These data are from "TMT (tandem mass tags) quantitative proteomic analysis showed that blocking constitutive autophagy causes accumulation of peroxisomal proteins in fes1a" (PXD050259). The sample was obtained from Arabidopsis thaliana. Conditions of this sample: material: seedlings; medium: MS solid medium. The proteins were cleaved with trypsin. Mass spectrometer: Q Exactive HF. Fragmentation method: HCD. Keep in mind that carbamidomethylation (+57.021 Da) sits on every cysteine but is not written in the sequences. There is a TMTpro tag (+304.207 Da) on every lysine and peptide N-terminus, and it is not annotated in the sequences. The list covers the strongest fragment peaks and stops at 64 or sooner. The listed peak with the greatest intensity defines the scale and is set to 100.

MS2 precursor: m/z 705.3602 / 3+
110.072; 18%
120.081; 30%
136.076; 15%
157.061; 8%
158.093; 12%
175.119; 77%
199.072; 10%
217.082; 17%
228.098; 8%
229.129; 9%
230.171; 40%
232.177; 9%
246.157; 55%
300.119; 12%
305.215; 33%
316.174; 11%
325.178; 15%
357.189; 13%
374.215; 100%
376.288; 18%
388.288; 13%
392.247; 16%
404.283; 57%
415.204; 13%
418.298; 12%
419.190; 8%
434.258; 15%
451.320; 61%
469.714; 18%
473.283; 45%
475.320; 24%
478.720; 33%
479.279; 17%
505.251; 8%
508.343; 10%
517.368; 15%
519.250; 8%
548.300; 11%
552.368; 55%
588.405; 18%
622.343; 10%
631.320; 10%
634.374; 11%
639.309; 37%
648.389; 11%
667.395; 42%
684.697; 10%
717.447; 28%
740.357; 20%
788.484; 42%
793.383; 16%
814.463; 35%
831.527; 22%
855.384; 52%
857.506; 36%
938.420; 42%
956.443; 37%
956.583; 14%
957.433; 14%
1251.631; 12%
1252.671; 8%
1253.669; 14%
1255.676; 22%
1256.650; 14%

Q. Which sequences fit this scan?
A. SSCTDTVSSAFDTK (0.99)

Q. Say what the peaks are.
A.
* 451.32 = y1
* 552.37 = y2
* 667.40 = y3
* 814.46 = y4
* 392.25 = b1
* 479.28 = b2
* 639.31 = b3
* 740.36 = b4
* 855.38 = b5
* 938.42 = b6-H2O
* 120.08 = immonium F
* 305.22 = whole tag

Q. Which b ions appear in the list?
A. b1, b2, b3, b4 and b5.